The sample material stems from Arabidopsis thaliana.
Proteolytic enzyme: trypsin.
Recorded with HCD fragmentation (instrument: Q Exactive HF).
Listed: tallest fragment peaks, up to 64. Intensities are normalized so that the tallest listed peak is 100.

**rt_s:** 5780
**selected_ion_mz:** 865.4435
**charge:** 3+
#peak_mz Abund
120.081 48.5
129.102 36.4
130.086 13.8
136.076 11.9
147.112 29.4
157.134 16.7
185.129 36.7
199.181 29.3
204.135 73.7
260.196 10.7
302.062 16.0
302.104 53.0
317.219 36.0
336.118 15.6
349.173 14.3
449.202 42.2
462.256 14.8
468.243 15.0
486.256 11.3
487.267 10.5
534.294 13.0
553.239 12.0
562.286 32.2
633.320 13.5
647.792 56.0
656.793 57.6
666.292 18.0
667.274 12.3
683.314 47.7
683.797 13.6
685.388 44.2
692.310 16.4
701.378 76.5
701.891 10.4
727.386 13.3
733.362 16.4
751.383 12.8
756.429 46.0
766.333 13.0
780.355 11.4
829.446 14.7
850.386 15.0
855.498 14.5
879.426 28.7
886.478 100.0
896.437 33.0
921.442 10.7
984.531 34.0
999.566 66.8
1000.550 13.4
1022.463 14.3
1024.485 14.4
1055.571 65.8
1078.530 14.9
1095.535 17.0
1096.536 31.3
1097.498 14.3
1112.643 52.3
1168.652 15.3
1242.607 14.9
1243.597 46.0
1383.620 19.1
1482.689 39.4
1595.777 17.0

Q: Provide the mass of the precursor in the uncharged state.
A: A neutral mass of 2593.309 Da follows from (m/z − 1.00728) × 3.

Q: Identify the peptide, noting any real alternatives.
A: DIDHGEVLW(+31.99)NTAVIIGNNGNIIGK
Assignment confidence: 90%

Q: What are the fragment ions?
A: y1-H2O = 129.102, y1-NH3 = 130.086, y1 = 147.112, y2 = 204.135, y3 = 317.219, b11-H2O 2+ = 647.792, b11 2+ = 656.793, b6 = 667.274, b12-H2O 2+ = 683.314, b12-NH3 2+ = 683.797, b12 2+ = 692.310, b7 = 766.333, y8 = 829.446, b8 = 879.426, y9 = 886.478, y10 = 999.566, b9 = 1097.498, y11 = 1112.643, b12 = 1383.620, b13 = 1482.689, b14 = 1595.777

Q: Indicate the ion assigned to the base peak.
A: The signal at m/z 886.478 corresponds to y9, namely the last 9 residues (GNNGNIIGK), charge 1+.

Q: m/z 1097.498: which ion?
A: The identity of the m/z 1097.498 peak is b9: the first 9 residues (DIDHGEVLW), charge 1+.